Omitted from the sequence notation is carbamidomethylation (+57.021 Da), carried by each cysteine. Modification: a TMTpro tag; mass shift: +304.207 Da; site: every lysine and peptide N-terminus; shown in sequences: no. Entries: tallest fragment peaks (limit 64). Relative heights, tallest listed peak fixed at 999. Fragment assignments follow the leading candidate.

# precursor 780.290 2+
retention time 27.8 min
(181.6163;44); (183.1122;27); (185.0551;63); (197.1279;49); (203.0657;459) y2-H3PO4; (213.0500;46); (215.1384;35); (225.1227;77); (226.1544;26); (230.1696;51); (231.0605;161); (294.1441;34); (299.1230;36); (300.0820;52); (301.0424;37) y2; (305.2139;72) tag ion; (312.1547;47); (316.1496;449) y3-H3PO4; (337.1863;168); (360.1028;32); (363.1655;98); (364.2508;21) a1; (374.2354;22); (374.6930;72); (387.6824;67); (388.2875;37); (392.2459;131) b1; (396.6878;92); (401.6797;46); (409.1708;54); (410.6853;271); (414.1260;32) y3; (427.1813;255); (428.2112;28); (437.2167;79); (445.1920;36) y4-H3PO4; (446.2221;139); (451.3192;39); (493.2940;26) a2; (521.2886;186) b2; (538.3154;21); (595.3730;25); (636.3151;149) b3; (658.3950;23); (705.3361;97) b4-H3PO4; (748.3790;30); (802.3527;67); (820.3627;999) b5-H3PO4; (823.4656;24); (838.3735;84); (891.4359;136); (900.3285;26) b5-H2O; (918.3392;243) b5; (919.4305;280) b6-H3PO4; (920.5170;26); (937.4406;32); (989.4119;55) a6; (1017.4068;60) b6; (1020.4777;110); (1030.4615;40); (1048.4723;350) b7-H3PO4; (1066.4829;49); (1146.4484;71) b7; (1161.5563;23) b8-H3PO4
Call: SEDS[Phospho]DVELS[Phospho]D [confident]
Modifications: phosphorylation on S4 and phosphorylation on S9
Monoisotopic mass: 1558.5650 Da
Matched intensity: 57%
Backbone bonds with an ion: 7 of 9
From protein: Zinc finger MYM-type protein 4 (ZMYM4, Q5VZL5)
Location: 1539-1548
Protein's organism: Homo sapiens
Precursor neutral mass: 1558.565 Da
Order not shown by the fragments: S4-D5, S9-D10

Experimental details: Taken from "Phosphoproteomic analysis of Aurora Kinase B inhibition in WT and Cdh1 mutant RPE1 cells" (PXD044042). The sample derives from Homo sapiens. Conditions of this sample: strain: RPE1; material: cells; tmt mix: wild type and Cdh1 mutant, barasertib and untreated. The peptides result from digestion with trypsin. Acquisition details: instrument Orbitrap Eclipse, fragmentation HCD.